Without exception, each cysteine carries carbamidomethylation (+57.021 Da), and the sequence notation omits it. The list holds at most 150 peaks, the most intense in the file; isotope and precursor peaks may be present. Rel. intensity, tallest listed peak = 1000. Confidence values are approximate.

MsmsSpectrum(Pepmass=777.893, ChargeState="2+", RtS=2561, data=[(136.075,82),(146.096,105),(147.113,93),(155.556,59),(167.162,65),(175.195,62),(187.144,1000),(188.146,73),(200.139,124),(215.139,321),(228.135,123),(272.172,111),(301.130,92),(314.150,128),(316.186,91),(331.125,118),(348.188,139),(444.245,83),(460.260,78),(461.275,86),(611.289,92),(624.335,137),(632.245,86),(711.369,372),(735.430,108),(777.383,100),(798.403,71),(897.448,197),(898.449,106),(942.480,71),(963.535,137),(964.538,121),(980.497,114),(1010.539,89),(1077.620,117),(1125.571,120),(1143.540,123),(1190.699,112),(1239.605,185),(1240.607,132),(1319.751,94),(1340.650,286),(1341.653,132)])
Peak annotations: 187.144 [a2+]; 711.369 [y6+]; 215.139 [b2+]; 1340.650 [y12+]; 897.448 [y7+]; 1239.605 [y11+]; 348.188 [y3+]; 624.335 [y5+]; 1341.653 [y12+ M+1]; 1240.607 [y11+ M+1]; 200.139 [int(LN-CO)]; 228.135 [int(LN)]; 1125.571 [y9+]; 331.125 [int(TGGD)]; 898.449 [y7+ M+1]; 147.113 [y1+]; 316.186 [b3+]; 1010.539 [y8+]; 461.275 [y4+]; 444.245 [y4-NH3+]; 136.075 [immonium Y]; 188.146 [a2+ M+1]
Proposed sequence: TLTGGDLWSYLNSK 99%
PTMs: none | Molecular formula: C70H107N17O23 | Calculated monoisotopic mass: 1553.7726 Da | Matched intensity: 67% | Backbone bonds with an ion: 10 of 13 | Protein: Alcohol dehydrogenase, zinc-binding domain protein (Fjoh_0277, A5FNA0) | Residues: 254-267 | Organism: Flavobacterium johnsoniae

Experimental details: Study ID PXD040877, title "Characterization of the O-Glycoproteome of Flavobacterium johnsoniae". Sample origin: Flavobacterium johnsoniae UW101. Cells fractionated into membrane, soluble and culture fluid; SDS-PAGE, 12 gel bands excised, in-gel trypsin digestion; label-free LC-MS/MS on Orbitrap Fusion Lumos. For digestion, trypsin was used. Which instrument? Orbitrap Fusion Lumos.